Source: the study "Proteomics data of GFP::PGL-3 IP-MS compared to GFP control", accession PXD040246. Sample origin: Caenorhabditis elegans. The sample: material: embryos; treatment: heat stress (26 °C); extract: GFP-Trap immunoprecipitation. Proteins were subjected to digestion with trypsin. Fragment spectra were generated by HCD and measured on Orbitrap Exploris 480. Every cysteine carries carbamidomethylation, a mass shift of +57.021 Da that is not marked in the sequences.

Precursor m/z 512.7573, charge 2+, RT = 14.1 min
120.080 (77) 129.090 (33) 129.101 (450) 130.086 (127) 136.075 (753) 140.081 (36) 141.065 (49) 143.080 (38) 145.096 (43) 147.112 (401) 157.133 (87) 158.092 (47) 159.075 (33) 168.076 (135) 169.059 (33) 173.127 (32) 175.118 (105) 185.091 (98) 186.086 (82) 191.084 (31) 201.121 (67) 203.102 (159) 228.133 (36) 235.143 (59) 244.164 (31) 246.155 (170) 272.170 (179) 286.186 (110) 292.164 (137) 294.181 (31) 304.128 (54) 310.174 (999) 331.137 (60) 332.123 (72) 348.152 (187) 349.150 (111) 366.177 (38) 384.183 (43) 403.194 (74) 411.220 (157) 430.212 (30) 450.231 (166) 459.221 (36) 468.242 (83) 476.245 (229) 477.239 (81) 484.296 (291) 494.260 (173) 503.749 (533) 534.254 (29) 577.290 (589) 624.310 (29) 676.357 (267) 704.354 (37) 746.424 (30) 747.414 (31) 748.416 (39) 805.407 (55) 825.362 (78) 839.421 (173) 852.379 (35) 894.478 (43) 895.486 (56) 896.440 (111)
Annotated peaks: y1 +R = 175.118, y2 +A = 246.155, y4 +TE = 476.245, y5 +T = 577.290, y6 +V = 676.357, y7 +Y = 839.421, y8 +G = 896.440, b2 +QG = 186.086, b3 +Y = 349.150, y4-NH3 = 459.221, b2-H2O = 168.076, b2-NH3 = 169.059, b3-H2O = 331.137, b3-NH3 = 332.123, b4-H2O = 430.212, a2 = 158.092, precursor-H2O^2 = 503.749, internal VT-CO = 173.127, internal TT-H2O = 185.091, internal VT = 201.121, internal TT = 203.102, Y immonium = 136.075
Candidate: QGYVTTEAR, firm
Modifications: none | Elemental formula: C43H69N13O16 | Monoisotopic mass: 1023.4985 Da | Mass error: +1.5 ppm | Intensity explained: 45% | Backbone bonds with an ion: 7 of 8 | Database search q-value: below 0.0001 | Protein match: TBC1 domain family member 23 (tbc-1, Q93534) | Position in protein: 569-577 | Precursor neutral mass: 1023.500 Da